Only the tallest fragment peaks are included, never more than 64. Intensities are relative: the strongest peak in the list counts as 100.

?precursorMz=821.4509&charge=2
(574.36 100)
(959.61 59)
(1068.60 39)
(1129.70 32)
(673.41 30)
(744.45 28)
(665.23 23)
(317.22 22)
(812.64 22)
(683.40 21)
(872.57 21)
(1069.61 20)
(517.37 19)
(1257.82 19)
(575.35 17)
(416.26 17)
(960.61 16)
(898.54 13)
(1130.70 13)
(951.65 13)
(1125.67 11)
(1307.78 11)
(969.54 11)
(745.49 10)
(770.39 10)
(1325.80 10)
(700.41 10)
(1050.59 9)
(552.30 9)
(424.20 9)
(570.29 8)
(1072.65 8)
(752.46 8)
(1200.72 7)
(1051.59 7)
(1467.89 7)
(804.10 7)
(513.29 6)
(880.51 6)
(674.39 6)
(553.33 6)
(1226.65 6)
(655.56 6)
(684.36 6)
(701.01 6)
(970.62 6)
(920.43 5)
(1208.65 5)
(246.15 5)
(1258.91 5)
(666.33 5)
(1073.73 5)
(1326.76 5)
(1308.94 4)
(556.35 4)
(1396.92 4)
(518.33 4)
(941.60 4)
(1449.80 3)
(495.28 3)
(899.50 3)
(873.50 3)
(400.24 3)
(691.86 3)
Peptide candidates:
* EIAAGAGLSQAVGTVAAR (prob. 0.99)
Modifications: none
Error: +1.6 ppm
Intensity explained: 92%
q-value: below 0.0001
Measured neutral mass: 1640.887 Da
Assigned peaks: 246.15 = y2 | 317.22 = y3 | 416.26 = y4 | 424.20 = b5-H2O | 495.28 = b6-H2O | 513.29 = b6 | 517.37 = y5 | 518.33 = y5 isotope | 552.30 = b7-H2O | 570.29 = b7 | 574.36 = y6 | 575.35 = y6 isotope | 665.23 = y15(2+) or b8-H2O | 673.41 = y7 | 674.39 = y7 isotope | 683.40 = b8 | 684.36 = b8 isotope | 700.41 = y16(2+) | 744.45 = y8 | 745.49 = y8 isotope | 752.46 = b9-H2O | 770.39 = b9 | 812.64 = prec-H2O(2+) | 872.57 = y9 | 873.50 = y9 isotope | 880.51 = b10-H2O | 898.54 = b10 | 899.50 = b10 isotope | 959.61 = y10 | 960.61 = y10 isotope | 969.54 = b11 | 970.62 = b11 isotope | 1050.59 = b12-H2O | 1068.60 = b12 | 1069.61 = b12 isotope | 1072.65 = y11 | 1073.73 = y11 isotope | 1125.67 = b13 | 1129.70 = y12 | 1130.70 = y12 isotope | 1200.72 = y13 | 1208.65 = b14-H2O | 1226.65 = b14 | 1257.82 = y14 | 1258.91 = y14 isotope | 1307.78 = b15-H2O | 1308.94 = b15-H2O isotope | 1325.80 = b15 | 1326.76 = b15 isotope | 1396.92 = b16 | 1449.80 = b17-H2O | 1467.89 = b17

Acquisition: The sample analysed here came from Cutibacterium granulosum DSM 20700. The enzyme used for digestion was trypsin. MS/MS on Orbitrap Fusion Lumos, fragmentation by CID. Expect fragment mass errors of up to 0.5 m/z.